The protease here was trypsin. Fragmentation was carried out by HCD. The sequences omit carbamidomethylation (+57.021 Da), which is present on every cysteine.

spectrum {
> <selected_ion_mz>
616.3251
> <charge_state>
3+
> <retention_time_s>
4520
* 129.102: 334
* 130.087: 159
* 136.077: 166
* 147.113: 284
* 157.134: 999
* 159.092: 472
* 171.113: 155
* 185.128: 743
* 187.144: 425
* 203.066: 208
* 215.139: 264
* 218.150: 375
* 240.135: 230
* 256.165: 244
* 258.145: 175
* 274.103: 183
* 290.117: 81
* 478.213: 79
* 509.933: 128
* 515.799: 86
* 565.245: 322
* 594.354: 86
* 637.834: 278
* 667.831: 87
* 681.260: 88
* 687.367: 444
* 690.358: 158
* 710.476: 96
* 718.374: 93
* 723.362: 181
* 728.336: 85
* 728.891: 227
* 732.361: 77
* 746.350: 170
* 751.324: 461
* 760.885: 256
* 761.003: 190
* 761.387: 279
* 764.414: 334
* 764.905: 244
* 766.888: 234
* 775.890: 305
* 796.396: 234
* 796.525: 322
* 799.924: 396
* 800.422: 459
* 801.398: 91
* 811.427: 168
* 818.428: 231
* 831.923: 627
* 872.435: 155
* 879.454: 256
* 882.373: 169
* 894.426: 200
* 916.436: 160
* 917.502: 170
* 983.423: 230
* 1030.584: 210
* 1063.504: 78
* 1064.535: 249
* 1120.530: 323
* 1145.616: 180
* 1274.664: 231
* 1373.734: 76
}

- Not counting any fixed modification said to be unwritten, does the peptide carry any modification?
  Yes, the peptide bears oxidation on M5.

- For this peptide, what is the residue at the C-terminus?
  Lysine, K.

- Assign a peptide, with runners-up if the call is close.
  * ALAAM(ox)VEDLTERALEAK - very strong

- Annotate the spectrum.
  129.102: y1-H2O, 130.087: y1-NH3, 147.113: y1, 157.134: a2, 185.128: b2, 218.150: y2, 256.165: b3, 290.117: int(AAM(ox)), 515.799: y9^2+, 637.834: y11^2+, 687.367: y12^2+, 728.891: y13-CH4SO^2+, 760.885: y13^2+, 761.387: y13^2+ isotope, 796.396: y14^2+, 799.924: y15-CH4SO^2+, 800.422: y15-CH4SO^2+ isotope, 831.923: y15^2+, 879.454: y16-H2O^2+, 917.502: y8, 1030.584: y9, 1145.616: y10, 1274.664: y11, 1373.734: y12

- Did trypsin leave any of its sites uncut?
  1 skipped, after R12.

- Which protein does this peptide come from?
  Zinc finger and SCAN domain-containing protein 25 (ZSCAN25, Q6NSZ9), residues 112 to 128.